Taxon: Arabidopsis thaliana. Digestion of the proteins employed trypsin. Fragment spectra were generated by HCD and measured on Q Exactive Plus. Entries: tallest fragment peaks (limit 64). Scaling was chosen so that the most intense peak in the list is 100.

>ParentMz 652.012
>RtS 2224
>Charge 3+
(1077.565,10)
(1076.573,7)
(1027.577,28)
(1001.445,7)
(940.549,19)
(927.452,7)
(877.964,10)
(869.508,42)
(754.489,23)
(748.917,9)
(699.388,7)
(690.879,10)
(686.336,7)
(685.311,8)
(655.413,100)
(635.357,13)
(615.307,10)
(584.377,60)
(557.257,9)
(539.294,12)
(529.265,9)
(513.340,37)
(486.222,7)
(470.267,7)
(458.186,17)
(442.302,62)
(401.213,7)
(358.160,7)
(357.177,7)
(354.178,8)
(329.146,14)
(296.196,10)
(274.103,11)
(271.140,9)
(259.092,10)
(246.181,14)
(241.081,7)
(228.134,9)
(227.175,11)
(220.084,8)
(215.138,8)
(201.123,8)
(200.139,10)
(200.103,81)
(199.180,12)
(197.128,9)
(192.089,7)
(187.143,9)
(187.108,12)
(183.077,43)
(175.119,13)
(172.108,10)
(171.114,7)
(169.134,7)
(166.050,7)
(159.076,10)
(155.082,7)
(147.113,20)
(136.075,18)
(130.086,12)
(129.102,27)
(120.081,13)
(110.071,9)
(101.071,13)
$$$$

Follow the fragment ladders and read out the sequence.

Precursor (3+) at m/z 652.012: neutral mass 1953.014 Da.

The y ladder begins at 19.018 (water plus a proton) and is read from the C-terminus:
y1 147.113: +128.095 = K
y2 246.181: +99.068 = V
y4 442.302: +196.121 = a gap that fits P + V (order open)
y5 513.340: +71.038 = A
y6 584.377: +71.037 = A
y7 655.413: +71.036 = A
y8 754.489: +99.076 = V
y9 869.508: +115.019 = D
y10 940.549: +71.041 = A
y11 1027.577: +87.028 = S
Step from the final y ion to the whole peptide (MH+): 926.44 = a gap (residues unknown)

The b series goes from the N-terminus, and its starting value is a proton (1.007):
b2 200.103: +199.096 = a gap that fits A + Q (order open)
b3 329.146: +129.043 = E
b4 458.186: +129.040 = E
b5 557.257: +99.071 = V
b6 685.311: +128.054 = Q
b(n) 927.452: +242.141 = a gap that fits E + L/I, or K + N (order open)

These steps get as far as [199.096]EEVQ[242.141]SADVAAA[196.121]VK, leaving the gaps open.

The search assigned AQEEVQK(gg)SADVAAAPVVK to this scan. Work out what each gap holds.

199.096 = AQ (calculated 199.096)
242.141 = K(gg) (calculated 242.138)
196.121 = PV (calculated 196.121)
Calculated mass 1953.017 Da; observed 1953.014 Da.

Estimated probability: 99%
Assignments:
147.113  y1
246.181  y2
442.302  y4
513.340  y5
584.377  y6
655.413  y7
754.489  y8
869.508  y9
940.549  y10
1027.577  y11
635.357  y12 2+
699.388  y13 2+
877.964  y16 2+
200.103  b2
329.146  b3
458.186  b4
557.257  b5
685.311  b6
927.452  b7
129.102  y1-H2O
130.086  y1-NH3
690.879  y13-NH3 2+
183.077  b2-NH3
172.108  a2
529.265  a5
159.076  int SA
169.134  int PV-CO
171.114  int VA
197.128  int PV
200.139  int VQ-CO
228.134  int VQ
241.081  int EE-H2O
259.092  int EE
274.103  int SAD
296.196  int PVV
357.177  int EVQ
358.160  int EEV
401.213  int K(gg)SA
486.222  int QEEV
101.071  imm. Q